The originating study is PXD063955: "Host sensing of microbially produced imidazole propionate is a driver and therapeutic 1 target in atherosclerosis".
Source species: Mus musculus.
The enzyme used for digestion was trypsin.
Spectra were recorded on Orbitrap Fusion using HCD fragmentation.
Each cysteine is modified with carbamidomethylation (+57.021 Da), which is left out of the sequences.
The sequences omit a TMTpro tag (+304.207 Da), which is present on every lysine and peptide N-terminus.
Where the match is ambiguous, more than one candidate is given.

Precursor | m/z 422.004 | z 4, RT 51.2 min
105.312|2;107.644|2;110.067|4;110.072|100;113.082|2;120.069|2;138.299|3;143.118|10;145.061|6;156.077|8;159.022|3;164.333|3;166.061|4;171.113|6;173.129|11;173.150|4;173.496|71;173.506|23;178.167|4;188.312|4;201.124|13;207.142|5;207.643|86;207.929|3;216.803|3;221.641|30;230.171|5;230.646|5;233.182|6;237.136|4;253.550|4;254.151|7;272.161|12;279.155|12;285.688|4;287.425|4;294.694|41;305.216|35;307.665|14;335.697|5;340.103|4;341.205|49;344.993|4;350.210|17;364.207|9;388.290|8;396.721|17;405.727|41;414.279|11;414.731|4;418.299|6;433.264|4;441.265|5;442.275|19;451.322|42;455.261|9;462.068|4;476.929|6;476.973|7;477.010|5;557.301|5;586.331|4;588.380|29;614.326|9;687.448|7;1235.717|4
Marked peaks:
451.322	y1
588.380	y2
294.694	y2++
687.448	y3
442.275	b1
221.641	b1++
557.301	b2
279.155	b2++
614.326	b3
307.665	b3++
364.207	b4++
414.731	b5++
405.727	b5-H2O++
455.261	b6-H2O++
414.279	a1
586.331	a3
143.118	int GI-CO
171.113	int GI
173.129	int TV-CO
201.124	int TV
237.136	int VH
254.151	int GIT-H2O
272.161	int GIT
110.072	imm(H)
305.216	intact tag
Putative peptide: HDGITVAVHK, 0.99
Matched intensity: 54%
Bonds covered: 8 of 9
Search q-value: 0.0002
Protein's organism: Mus musculus
Order taken from the database: V6-A7